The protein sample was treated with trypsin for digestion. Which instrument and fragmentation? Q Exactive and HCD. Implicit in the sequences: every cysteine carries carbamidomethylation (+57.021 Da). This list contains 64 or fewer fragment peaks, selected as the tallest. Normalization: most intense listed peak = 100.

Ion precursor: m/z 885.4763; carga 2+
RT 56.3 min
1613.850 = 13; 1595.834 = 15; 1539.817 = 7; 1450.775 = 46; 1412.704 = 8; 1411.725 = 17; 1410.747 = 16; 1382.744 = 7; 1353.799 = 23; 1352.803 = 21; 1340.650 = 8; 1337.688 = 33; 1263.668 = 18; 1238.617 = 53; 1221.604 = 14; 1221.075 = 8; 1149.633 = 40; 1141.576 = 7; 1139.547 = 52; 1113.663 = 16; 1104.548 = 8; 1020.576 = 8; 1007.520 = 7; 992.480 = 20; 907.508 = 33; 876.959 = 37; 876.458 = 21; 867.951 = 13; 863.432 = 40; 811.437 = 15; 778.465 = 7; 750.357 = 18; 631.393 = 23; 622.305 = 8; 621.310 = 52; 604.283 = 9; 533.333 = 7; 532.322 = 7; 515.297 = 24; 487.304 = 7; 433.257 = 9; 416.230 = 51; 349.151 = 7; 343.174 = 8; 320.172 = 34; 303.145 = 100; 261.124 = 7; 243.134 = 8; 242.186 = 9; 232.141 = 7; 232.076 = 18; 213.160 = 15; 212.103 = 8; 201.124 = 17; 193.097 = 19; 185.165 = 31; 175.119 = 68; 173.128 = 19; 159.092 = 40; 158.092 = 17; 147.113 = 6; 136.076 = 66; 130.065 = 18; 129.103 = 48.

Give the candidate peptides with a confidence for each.
YRLVVFELENFQGR, firm

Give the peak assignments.
175.119: y1, 232.141: y2, 621.310: y5, 750.357: y6, 863.432: y7, 992.480: y8, 1139.547: y9, 1238.617: y10, 1337.688: y11, 1450.775: y12, 320.172: b2, 433.257: b3, 532.322: b4, 631.393: b5, 778.465: b6, 907.508: b7, 1020.576: b8, 1149.633: b9, 1263.668: b10, 1410.747: b11, 1595.834: b13, 158.092: y1-NH3, 343.174: y3-NH3, 604.283: y5-NH3, 1221.604: y10-NH3, 303.145: b2-NH3, 416.230: b3-NH3, 515.297: b4-NH3, 1382.744: a11, 876.458: prec-H2O 2+, 876.959: prec-NH3 2+, 185.165: int LV-CO, 213.160: int LV, 243.134: int EL, 136.076: Y immonium

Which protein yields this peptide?
Beta-crystallin B1 (CRYBB1, P53674), residues 59 to 72.

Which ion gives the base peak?
The peak at m/z 303.145 is the ion b2-NH3, which here means the first 2 residues (YR), charge 1+ after loss of ammonia.